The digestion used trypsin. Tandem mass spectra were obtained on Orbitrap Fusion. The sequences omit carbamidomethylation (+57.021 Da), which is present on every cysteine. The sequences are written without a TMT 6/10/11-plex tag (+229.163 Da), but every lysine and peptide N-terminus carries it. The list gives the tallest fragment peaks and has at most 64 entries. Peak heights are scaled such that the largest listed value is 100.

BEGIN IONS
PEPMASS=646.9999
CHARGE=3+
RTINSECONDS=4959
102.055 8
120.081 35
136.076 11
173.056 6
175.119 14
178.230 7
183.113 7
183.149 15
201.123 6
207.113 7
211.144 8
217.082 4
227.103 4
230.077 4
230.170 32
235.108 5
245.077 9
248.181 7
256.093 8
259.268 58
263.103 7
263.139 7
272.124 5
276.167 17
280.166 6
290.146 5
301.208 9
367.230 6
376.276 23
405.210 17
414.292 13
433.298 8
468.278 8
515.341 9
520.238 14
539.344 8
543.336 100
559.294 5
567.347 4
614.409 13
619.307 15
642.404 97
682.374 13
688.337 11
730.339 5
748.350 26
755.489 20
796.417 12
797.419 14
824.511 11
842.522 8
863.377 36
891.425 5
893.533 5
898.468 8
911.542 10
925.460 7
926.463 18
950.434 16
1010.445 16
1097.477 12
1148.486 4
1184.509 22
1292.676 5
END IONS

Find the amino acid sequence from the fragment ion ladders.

With a charge of 3+, the precursor at m/z 646.9999 amounts to 1937.978 Da as a neutral molecule.

With water plus a proton (19.018) as the starting point, the y ladder from the C-terminus reads:
y1 175.119: +156.101 = R
y2 276.167: +101.048 = T
y3 405.210: +129.043 = E
y4 520.238: +115.028 = D
y5 619.307: +99.069 = V
y6 748.350: +129.043 = E
y7 863.377: +115.027 = D
y8 1010.445: +147.068 = F
y9 1097.477: +87.032 = S
y10 1184.509: +87.032 = S
End of the y ladder to MH+: 754.48 = an unassigned stretch

In the b series, reading runs from the N-terminus and begins at a proton (1.007):
b1 301.208: +300.201 = A with the terminal +229.16
b2 414.292: +113.084 = L/I
b3 543.336: +129.044 = E
b4 642.404: +99.068 = V
b5 755.489: +113.085 = L/I
b6 842.522: +87.033 = S

matched_peptide = ALEVISSFDEVDETR; calculated_mass = 1937.978 Da. The ladders do not distinguish L from I.

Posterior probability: 0.99
Interpreted peaks: 102.055 = E immonium; 120.081 = F immonium; 175.119 = y1; 183.113 = int IS-H2O; 201.123 = int IS; 207.113 = int SF-CO; 217.082 = int DE-CO; 230.170 = cleaved tag; 235.108 = int SF; 245.077 = int DE; 263.103 = int FD; 276.167 = y2; 301.208 = b1; 405.210 = y3; 414.292 = b2; 515.341 = a3; 520.238 = y4; 543.336 = b3; 614.409 = a4; 619.307 = y5; 642.404 = b4; 730.339 = y6-H2O; 748.350 = y6; 755.489 = b5; 824.511 = b6-H2O; 842.522 = b6; 863.377 = y7; 911.542 = b7-H2O; 1010.445 = y8; 1097.477 = y9; 1184.509 = y10